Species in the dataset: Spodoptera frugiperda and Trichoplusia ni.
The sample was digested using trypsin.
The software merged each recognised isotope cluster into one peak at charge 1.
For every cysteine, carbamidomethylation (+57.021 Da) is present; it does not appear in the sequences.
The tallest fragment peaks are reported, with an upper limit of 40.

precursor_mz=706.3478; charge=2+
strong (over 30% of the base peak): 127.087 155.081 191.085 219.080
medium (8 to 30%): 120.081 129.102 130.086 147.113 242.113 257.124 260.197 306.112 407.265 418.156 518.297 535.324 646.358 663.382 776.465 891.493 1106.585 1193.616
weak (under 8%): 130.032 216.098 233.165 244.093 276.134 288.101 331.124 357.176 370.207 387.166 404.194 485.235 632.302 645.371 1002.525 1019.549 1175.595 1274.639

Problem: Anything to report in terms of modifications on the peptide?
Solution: Yes, specifically oxidation on M1.

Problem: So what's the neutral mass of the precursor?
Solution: It is 1410.681 Da, since (m/z − 1.00728) × 2 gives that value.

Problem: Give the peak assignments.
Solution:
147.113  y1
260.197  y2
407.265  y3
535.324  y4
663.382  y5
776.465  y6
891.493  y7
1019.549  y8
1106.585  y9
1193.616  y10
219.080  b2
306.112  b3
129.102  y1-H2O
130.086  y1-NH3
518.297  y4-NH3
646.358  y5-NH3
1002.525  y8-NH3
1175.595  y10-H2O
155.081  b2-CH4SO
242.113  b3-CH4SO
288.101  b3-H2O
191.085  a2
216.098  int SQ
244.093  int QD
257.124  int QQ
276.134  int QF
331.124  int SQD
357.176  int QDI
370.207  int IQQ
404.194  int QQF
418.156  int SSQD
485.235  int QDIQ
120.081  immonium F

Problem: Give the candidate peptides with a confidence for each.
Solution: M(ox)ASSQDIQQFIK
Est. probability: 0.99
Other possibilities: none

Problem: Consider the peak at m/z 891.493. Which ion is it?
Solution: The peak at m/z 891.493 is y7: the last 7 residues (DIQQFIK), charge 1+.

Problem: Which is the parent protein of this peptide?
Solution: Glutaredoxin-2, mitochondrial (LOC118272111, A0A2H1WWC3, Spodoptera frugiperda), residues 14 to 25.